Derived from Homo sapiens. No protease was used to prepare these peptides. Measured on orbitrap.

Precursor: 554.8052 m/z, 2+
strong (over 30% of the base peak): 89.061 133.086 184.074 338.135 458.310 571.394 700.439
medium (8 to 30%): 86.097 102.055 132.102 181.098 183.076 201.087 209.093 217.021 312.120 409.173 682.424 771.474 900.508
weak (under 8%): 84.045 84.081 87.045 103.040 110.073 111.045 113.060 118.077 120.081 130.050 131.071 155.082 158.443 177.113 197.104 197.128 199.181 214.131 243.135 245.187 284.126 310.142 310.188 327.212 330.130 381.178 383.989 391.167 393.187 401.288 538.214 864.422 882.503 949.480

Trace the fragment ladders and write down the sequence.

Given a precursor m/z of 554.8052 and a charge of 2+, the neutral mass equals 1107.596 Da.

The y-ion series, read from the C-terminus, with a start of 19.018 (water plus a proton):
y1 132.102: +113.084 = L/I
y2 245.187: +113.085 = L/I
y3 401.288: +156.101 = R
y4 458.310: +57.022 = G
y5 571.394: +113.084 = L/I
y6 700.439: +129.045 = E
y7 771.474: +71.035 = A
Difference between MH+ and the last y ion: 337.13 = an unresolved gap

b fragments, read from the N-terminus, starting with one proton (1.007):
b2 209.093: +208.086 = tentatively A + H, order unknown
b3 338.135: +129.042 = E
b4 409.173: +71.038 = A
b5 538.214: +129.041 = E
b 864.422: +326.208 = an unresolved gap
(MH+ - H2O) less the final b ion: 226.17 = possibly L/I + L/I

Putting the steps together: {208.086}EAELGRLL. This is not a full sequence. L = Leu or Ile.

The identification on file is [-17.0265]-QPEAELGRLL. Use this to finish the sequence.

[-17.0265]-QP weighs 208.085, for the gap of 208.086.
Calculated mass 1107.592 Da; observed 1107.596 Da.

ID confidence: 0.99
Explained peaks:
132.102 y1
245.187 y2
401.288 y3
458.310 y4
571.394 y5
700.439 y6
771.474 y7
209.093 b2
338.135 b3
409.173 b4
538.214 b5
864.422 b8
682.424 y6-H2O
882.503 y8-H2O
391.167 b4-H2O
84.045 a1
181.098 a2
310.142 a3
381.178 a4
183.076 int(EA-H2O)
201.087 int(EA)
214.131 int(GR)
243.135 int(EL)
312.120 int(EAE-H2O)
327.212 int(LGR)
330.130 int(EAE)
86.097 L/I immonium
102.055 E immonium